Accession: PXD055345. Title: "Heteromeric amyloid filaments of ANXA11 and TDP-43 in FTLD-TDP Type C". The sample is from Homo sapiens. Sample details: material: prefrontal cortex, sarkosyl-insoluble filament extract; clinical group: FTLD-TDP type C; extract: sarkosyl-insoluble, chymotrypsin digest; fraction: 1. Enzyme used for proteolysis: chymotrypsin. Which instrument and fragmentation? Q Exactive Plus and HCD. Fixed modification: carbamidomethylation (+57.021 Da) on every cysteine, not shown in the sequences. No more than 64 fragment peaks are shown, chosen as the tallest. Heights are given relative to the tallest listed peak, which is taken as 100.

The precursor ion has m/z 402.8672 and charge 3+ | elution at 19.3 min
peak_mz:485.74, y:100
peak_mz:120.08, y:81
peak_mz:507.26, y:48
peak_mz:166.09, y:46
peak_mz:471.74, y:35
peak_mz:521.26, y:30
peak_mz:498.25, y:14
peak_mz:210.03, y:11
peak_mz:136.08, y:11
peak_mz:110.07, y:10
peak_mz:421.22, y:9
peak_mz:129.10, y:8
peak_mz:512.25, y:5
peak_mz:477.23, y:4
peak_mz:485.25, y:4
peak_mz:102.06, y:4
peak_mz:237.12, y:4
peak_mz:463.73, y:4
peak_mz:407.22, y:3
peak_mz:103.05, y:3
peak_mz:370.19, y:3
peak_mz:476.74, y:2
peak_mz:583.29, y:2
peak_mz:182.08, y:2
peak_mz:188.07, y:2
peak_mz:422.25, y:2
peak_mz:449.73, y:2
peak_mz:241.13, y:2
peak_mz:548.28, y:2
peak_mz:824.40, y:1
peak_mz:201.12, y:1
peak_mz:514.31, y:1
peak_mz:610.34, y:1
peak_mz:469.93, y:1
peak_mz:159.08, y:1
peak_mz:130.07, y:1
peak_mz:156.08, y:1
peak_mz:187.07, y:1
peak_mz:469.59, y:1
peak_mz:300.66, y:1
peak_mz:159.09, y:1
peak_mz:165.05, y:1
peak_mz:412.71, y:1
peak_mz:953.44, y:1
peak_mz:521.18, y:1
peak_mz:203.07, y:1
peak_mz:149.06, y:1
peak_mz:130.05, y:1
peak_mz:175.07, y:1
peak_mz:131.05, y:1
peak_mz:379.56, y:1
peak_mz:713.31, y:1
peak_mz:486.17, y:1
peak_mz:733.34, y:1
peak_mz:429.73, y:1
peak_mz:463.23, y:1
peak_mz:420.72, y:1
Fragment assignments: 102.06 [immonium E], 120.08 [immonium F], 159.08 [int. EG-CO], 166.09 [y1], 187.07 [int. EG], 237.12 [y2], 241.13 [b2-NH3], 300.66 [b5²⁺], 412.71 [b8-NH3²⁺], 421.22 [b8²⁺], 476.74 [b9-H2O²⁺], 477.23 [b9-NH3²⁺], 485.74 [b9²⁺], 512.25 [b10-H2O²⁺], 521.26 [b10²⁺], 583.29 [b5-NH3], 824.40 [b8-NH3], 953.44 [b9-NH3]
Ranking: {"TREGRPSGEAF": "90%"}
Modified residues: none | Molecular formula: C50H79N17O18 | Monoisotopic mass: 1205.5789 Da | Explained intensity: 61% | Order not fixed by the main ion series: T1-R5, P6-G8